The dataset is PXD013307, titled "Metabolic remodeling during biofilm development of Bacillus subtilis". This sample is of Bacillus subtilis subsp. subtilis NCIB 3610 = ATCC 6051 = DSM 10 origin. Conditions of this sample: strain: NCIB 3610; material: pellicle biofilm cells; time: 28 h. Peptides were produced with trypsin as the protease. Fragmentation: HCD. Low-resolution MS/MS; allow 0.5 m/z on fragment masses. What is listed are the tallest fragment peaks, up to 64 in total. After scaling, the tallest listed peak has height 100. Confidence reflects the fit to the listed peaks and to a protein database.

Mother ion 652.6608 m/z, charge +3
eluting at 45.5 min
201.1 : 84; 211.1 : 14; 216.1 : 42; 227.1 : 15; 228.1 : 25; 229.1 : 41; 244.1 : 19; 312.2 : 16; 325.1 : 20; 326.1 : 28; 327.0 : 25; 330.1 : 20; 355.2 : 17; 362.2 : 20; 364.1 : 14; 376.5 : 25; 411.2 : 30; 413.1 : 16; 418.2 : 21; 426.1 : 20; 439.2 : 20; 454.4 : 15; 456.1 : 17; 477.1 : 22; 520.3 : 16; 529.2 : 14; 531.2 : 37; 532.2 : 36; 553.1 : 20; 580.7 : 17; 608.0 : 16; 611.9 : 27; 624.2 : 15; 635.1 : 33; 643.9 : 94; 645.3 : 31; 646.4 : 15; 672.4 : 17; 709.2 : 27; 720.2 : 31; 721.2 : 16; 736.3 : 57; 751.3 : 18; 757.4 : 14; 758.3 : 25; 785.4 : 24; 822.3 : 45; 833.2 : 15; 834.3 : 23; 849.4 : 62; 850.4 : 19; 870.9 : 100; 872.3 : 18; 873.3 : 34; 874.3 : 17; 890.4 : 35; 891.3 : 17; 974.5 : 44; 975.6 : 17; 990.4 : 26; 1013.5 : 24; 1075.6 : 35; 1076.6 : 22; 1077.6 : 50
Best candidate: ISYIGTEQEILTDQMSK
Confidence: good
Next best: none
Modified residues: none | Elemental formula: C84H138N20O31S | Calculated mass: 1954.9558 Da | Precursor mass error: +2.5 ppm | Intensity explained: 14% | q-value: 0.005 | Protein: Sporulation-killing factor biosynthesis protein SkfC (skfC, O31425) | Residues: 195-211 | Taxon: Bacillus subtilis | Order not shown by the fragments: I1-S2, G5-T6, E7-I10, T12-K17
Assigned peaks: 201.1 [b2] | 355.2 [y6++] | 364.1 [b3] | 477.1 [b4] | 624.2 [b11++] | 635.1 [b6] | 709.2 [y6] | 822.3 [y7]